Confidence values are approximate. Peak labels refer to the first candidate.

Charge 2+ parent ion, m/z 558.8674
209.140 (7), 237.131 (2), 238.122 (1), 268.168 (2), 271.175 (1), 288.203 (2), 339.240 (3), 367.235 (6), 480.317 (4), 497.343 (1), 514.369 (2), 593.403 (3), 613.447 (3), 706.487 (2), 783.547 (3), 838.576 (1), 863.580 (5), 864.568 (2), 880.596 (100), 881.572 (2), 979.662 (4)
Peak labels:
m/z 288.20: y2 +LR
m/z 514.37: y4 +LL
m/z 613.45: y5 +V
m/z 783.55: y7 +GL
m/z 880.60: y8 +P
m/z 979.66: y9 +V
m/z 237.13: b2 +HV
m/z 271.18: y2-17
m/z 497.34: y4-17
m/z 863.58: y8-17
m/z 209.14: a2
m/z 367.24: int. VPGL
m/z 480.32: int. PGLVL
m/z 593.40: int. PGLVLL
Possible peptides:
1) HVPGLVLLLR | secure
Modified residues: none; Error: +2.1 ppm; Residues whose order the peaks leave open: G4-L5, L9-R10

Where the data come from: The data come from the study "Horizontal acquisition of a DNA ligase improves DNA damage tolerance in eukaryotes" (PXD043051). Species: Adineta vaga. Experimental condition: material: whole animal soluble protein extract. Enzyme: trypsin. For these measurements the instrument was timsTOF Pro.